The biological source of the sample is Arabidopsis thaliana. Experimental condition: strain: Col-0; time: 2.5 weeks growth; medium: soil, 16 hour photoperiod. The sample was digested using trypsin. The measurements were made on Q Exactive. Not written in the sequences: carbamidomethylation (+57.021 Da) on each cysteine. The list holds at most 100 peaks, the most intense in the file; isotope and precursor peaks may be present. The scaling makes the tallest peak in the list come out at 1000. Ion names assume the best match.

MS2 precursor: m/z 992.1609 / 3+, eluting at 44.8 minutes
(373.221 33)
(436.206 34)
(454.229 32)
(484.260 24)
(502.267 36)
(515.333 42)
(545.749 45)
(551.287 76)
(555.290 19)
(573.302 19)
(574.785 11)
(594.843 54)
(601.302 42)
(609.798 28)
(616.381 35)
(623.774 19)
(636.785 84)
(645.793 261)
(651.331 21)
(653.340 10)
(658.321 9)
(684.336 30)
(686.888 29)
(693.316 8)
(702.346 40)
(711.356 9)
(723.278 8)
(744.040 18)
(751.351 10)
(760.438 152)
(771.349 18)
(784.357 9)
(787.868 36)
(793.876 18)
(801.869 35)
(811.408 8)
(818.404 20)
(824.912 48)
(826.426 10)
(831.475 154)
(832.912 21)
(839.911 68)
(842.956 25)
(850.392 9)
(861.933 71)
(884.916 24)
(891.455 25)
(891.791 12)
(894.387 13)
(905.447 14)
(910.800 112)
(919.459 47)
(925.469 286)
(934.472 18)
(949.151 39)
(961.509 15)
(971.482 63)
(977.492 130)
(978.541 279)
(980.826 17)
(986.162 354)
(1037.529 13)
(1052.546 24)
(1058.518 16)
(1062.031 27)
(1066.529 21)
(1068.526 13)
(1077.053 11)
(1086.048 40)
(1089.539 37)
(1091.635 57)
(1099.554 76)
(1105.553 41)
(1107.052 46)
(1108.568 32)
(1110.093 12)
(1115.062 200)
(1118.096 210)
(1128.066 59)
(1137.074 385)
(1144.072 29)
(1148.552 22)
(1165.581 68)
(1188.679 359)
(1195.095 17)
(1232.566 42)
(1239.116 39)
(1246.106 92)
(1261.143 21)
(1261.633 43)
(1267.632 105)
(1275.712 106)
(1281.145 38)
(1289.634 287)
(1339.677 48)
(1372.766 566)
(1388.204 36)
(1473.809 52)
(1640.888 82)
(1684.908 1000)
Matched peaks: 515.333 -> y5, 616.381 -> y6 +T, 760.438 -> y8 +GS, 831.475 -> y9 +A, 978.541 -> y10 +F, 1091.635 -> y11 +I, 1188.679 -> y12 +P, 594.843 -> y12(2+), 1275.712 -> y13 +S, 1372.766 -> y14 +P, 686.888 -> y14(2+), 1473.809 -> y15 +T, 1684.908 -> y17 +PN, 842.956 -> y17(2+), 919.459 -> y18(2+) +D(ca), 1137.074 -> y22(2+), 1261.143 -> y24(2+) +FT, 1289.634 -> y25(2+) +G, 925.469 -> y27(3+) +PV, 949.151 -> y28(3+) +A, 454.229 -> b5, 601.302 -> b6 +F, 702.346 -> b7 +T, 961.509 -> y10-NH3, 1128.066 -> y22-H2O(2+), 1281.145 -> y25-NH3(2+), 684.336 -> b7-H2O, 986.162 -> prec-H2O(3+), 502.267 -> internal PVGFT
Rank 1: EAPVGFTPPQLDPNTPSPIFAGSTGGLLR with a calcium ion in place of two protons (+37.947 Da) (unlocalised) (probable, 90%)
Precursor neutral mass: 2973.461 Da